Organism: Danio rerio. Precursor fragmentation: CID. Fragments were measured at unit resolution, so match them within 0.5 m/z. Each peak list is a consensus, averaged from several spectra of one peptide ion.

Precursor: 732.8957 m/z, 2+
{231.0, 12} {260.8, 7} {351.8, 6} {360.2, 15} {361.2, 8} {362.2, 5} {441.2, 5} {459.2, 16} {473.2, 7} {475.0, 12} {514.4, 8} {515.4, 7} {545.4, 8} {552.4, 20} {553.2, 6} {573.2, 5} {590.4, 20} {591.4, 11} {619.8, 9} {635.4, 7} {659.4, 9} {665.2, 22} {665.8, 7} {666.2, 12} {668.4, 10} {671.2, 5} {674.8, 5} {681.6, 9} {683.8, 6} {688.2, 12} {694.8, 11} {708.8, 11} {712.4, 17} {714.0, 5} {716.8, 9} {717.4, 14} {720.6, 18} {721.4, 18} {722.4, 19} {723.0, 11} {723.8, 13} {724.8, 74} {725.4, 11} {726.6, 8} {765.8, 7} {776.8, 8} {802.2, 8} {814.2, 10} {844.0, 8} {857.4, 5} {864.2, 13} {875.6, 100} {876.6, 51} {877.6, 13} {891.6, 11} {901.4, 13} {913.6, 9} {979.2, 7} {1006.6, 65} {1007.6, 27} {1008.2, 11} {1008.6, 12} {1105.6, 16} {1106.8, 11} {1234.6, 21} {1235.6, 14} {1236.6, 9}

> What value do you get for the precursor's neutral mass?
Evaluating 2 × (m/z − 1.00728) gives 1463.777 Da.

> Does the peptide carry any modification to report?
No.

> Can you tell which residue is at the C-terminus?
K, that is, lysine.

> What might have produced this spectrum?
  VMEVMPLLYELK | 99%

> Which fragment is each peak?
ion	m/z
b2	231.0
b3	360.2
b4-H2O	441.2
b4	459.2
y4	552.4
b5-NH3	573.2
b5	590.4
y5	665.2
precursor-H2O^2+	723.8
precursor-NH3^2+	724.8
y7-H2O	857.4
y7	875.6
y7 M+1	876.6
b8	913.6
y8	1006.6
y8 M+1	1007.6
y9	1105.6
y10	1234.6
y10 M+1	1235.6

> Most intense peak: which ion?
m/z 875.6 is due to y7, that is, the last 7 residues (PLLYELK), charge 1+.

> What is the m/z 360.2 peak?
m/z 360.2 is assigned as b3, that is, the first 3 residues (VME), charge 1+.